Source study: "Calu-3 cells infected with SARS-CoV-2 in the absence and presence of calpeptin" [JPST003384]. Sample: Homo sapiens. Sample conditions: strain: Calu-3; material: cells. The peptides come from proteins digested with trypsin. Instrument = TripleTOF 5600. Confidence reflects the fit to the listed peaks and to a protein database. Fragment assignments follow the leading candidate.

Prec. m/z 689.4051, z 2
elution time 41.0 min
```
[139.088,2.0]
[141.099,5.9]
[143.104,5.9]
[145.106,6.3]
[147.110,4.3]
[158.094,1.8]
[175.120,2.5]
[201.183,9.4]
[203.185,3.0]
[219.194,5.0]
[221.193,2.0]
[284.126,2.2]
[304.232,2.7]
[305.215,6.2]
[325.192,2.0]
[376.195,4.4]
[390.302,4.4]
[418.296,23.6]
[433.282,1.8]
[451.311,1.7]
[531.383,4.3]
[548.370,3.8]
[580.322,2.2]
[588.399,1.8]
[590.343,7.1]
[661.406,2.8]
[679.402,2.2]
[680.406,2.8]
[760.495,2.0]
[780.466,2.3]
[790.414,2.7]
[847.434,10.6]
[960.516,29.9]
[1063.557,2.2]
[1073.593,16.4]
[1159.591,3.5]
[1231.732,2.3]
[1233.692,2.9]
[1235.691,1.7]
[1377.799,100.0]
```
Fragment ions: 175.120: y1 +R, 376.195: y3 +NS, 790.414: y7, 847.434: y8 +G, 960.516: y9 +L, 418.296: b1 +[+304.2054]-I, 531.383: b2 +L, 588.399: b3 +G, 760.495: b5 +AT, 158.094: y1-NH3, 390.302: a1, 680.406: precursor-H2O^2, 1377.799: precursor, 305.215: tag ion
Shortlist:
1. [+304.2054]-ILGATIENSR: 99%
Mods: an iTRAQ 8-plex tag on the N-terminus | Elemental formula: C52[13C]7H104N17[15N]O19 | Error: +1.9 ppm | Share of listed intensity explained: 66% | Bonds covered: 6 of 9 | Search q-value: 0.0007 | Protein match: Keratin, type I cytoskeletal 19 (KRT19, P08727) | Taxon: Homo sapiens | Precursor neutral mass: 1376.796 Da